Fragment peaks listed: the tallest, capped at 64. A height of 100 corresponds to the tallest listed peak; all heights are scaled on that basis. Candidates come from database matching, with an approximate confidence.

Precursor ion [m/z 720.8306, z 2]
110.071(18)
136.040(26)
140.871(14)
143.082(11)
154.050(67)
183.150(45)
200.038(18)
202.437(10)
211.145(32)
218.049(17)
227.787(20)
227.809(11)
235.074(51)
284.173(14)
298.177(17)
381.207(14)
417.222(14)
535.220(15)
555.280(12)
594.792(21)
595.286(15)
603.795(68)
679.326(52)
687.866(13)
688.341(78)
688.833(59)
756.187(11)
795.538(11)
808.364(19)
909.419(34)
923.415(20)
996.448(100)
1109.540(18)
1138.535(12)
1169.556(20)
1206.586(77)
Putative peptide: SM[+15.9949]PLSTEGGGSHHK
Confidence: 0.99
Modified residues: oxidation on M2 | Chemical formula: C58H93N19O22S | Monoisotopic mass: 1439.6463 Da | Precursor error: +0.2 ppm | Intensity explained: 62% | Bond coverage: 7 of 13 | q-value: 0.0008 | Measured neutral mass: 1439.647 Da | Stretches of unproven order: S1-M2, G8-H12, H13-K14
Annotation:
110.071(18) <imm. H>
136.040(26) <n/a>
140.871(14) <n/a>
143.082(11) <n/a>
154.050(67) <n/a>
183.150(45) <internal PL-28>
200.038(18) <n/a>
202.437(10) <n/a>
211.145(32) <internal PL>
218.049(17) <n/a>
227.787(20) <n/a>
227.809(11) <n/a>
235.074(51) <b2>
284.173(14) <y2>
298.177(17) <internal PLS>
381.207(14) <n/a>
417.222(14) <n/a>
535.220(15) <n/a>
555.280(12) <y11(2+)>
594.792(21) <y12-18(2+)>
595.286(15) <y12-17(2+)>
603.795(68) <y12(2+)>
679.326(52) <y7>
687.866(13) <n/a>
688.341(78) <n/a>
688.833(59) <parent-64(2+)>
756.187(11) <n/a>
795.538(11) <n/a>
808.364(19) <y8>
909.419(34) <y9>
923.415(20) <n/a>
996.448(100) <y10>
1109.540(18) <y11>
1138.535(12) <n/a>
1169.556(20) <n/a>
1206.586(77) <y12>

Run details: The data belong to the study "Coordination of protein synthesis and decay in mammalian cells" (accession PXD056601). The sample material stems from Mus musculus. Cleavage enzyme: trypsin. Acquisition details: instrument Orbitrap Exploris 480, fragmentation HCD.